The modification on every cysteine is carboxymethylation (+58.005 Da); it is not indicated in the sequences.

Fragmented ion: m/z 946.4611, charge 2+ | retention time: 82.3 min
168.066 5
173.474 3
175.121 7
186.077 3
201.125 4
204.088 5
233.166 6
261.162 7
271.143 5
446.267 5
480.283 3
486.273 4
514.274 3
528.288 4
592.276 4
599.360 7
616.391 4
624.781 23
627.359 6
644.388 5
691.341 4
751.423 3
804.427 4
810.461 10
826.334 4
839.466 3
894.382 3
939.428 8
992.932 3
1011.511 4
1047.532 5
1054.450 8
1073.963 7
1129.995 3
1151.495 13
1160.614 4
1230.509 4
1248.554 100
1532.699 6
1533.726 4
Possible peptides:
  LFVGNLPPDITEEEM[Dioxidation]R (0.35)
Assigned peaks:
y1 175.121
y6 826.334
y7 939.428
y8 1054.450
y9 1151.495
y10 1248.554
y10^2 624.781
y13 1532.699
b2 261.162
b6 644.388
b5-17 514.274
b6-17 627.359
a2 233.166
a6 616.391
internal VGN 271.143

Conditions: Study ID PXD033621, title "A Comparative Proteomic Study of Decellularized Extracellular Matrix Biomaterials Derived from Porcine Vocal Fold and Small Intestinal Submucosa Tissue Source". The material is from Sus scrofa. Sample details: material: small intestinal submucosa; treatment: decellularized (commercial). The protease here was trypsin. Recorded on Orbitrap Fusion.